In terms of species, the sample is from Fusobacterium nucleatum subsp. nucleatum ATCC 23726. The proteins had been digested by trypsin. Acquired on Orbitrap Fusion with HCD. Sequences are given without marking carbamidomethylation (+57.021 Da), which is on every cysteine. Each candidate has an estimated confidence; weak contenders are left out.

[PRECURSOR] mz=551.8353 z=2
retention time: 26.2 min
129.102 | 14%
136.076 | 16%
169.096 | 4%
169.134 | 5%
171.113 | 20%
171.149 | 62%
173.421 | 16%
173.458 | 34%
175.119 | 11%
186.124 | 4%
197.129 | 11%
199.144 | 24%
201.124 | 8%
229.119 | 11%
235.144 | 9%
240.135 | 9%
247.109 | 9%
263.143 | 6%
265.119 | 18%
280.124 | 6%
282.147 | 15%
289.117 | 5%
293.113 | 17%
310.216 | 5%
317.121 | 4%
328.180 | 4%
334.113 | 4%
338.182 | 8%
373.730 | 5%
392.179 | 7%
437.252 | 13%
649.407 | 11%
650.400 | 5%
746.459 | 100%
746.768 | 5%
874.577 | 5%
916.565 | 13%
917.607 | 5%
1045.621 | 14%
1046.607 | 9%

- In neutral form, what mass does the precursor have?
  Evaluating 2 × (m/z − 1.00728) gives 1101.656 Da.

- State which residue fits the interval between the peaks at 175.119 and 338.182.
  Taking the difference yields 163.063, in agreement with tyrosine (Y), residue mass 163.063.

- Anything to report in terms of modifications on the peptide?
  No, none to report.

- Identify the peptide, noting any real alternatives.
    VEKPVIVYR [high, 99%]

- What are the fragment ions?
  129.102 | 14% [?]
136.076 | 16% [immonium Y]
169.096 | 4% [?]
169.134 | 5% [?]
171.113 | 20% [?]
171.149 | 62% [?]
173.421 | 16% [?]
173.458 | 34% [?]
175.119 | 11% [y1]
186.124 | 4% [?]
197.129 | 11% [?]
199.144 | 24% [?]
201.124 | 8% [a2]
229.119 | 11% [b2]
235.144 | 9% [?]
240.135 | 9% [?]
247.109 | 9% [?]
263.143 | 6% [?]
265.119 | 18% [?]
280.124 | 6% [?]
282.147 | 15% [?]
289.117 | 5% [?]
293.113 | 17% [?]
310.216 | 5% [int. PVI]
317.121 | 4% [?]
328.180 | 4% [?]
334.113 | 4% [?]
338.182 | 8% [y2]
373.730 | 5% [y6++]
392.179 | 7% [?]
437.252 | 13% [y3]
649.407 | 11% [y5]
650.400 | 5% [?]
746.459 | 100% [y6]
746.768 | 5% [?]
874.577 | 5% [?]
916.565 | 13% [?]
917.607 | 5% [?]
1045.621 | 14% [?]
1046.607 | 9% [?]

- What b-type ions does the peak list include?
  b2.

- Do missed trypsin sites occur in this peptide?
  Count: 0.

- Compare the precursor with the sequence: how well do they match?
  Computed m/z 551.8346, giving +1.3 ppm error.

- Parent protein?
  Major outer membrane protein (HMPREF0397_1003, D5RCR8), residues 38 to 46.